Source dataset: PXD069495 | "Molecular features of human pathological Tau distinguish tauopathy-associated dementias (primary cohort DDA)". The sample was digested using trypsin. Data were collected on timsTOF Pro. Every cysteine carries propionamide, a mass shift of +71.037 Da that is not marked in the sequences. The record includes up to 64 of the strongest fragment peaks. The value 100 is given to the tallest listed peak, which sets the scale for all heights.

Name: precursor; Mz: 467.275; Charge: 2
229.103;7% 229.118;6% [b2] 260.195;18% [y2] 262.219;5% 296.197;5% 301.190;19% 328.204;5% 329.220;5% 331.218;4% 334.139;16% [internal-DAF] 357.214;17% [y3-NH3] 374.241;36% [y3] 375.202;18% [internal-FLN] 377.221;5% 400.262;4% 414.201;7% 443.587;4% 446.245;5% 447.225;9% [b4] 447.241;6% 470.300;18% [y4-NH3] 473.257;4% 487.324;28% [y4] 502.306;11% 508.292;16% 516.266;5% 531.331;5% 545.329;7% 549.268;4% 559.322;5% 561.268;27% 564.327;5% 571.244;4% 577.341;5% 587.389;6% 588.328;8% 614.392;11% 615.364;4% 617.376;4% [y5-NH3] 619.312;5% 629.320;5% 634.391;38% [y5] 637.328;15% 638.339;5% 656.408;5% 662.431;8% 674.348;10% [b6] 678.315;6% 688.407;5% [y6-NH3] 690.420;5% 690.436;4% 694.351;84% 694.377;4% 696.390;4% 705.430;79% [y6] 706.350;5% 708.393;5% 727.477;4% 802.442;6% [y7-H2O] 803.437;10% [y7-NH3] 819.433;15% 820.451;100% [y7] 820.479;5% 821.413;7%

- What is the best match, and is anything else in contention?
  #1 LDAFLNLK (99%)

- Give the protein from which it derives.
  Glutathione S-transferase Mu 5 (GSTM5, P46439), residues 175 to 182.